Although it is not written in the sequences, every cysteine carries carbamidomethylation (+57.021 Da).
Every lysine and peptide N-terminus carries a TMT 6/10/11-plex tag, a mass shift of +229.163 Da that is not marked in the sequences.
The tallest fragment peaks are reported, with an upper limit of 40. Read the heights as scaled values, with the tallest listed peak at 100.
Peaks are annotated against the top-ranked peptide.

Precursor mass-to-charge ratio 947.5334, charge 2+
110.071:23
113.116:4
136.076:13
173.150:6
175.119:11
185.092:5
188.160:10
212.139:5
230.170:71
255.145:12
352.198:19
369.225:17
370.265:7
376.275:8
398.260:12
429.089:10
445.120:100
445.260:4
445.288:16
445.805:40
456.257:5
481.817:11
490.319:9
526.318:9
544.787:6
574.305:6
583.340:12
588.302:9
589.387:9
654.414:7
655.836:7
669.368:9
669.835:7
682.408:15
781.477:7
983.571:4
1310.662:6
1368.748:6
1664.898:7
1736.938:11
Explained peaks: y1 (175.119) | y3 (369.225) | y4 (456.257) | y6 (669.368) | y13 (1368.748) | b2 (398.260) | b3 (526.318) | b4 (583.340) | b5 (682.408) | b6 (781.477) | b8 (983.571) | y2-NH3 (255.145) | y3-NH3 (352.198) | a2 (370.265) | a5 (654.414) | tag ion (230.170)
Shortlist:
#1 PAQGVVTTLENVSPPR - almost certain
Molecular formula: C80[13C]4H141N22[15N]O26 | Precursor mass error: -0.0 ppm | Explained intensity: 40% | Protein match: Fibronectin (FN1, P02751) | Species: Homo sapiens | Order not fixed by the main ion series: P1-A2, L9-E10, N11-V12

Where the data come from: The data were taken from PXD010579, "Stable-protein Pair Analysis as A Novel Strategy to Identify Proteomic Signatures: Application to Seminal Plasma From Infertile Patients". Sample origin: Homo sapiens. Sample details: material: seminal plasma. The digest was prepared with trypsin. The mass spectrometer used was LTQ Orbitrap Velos, with HCD as the fragmentation method.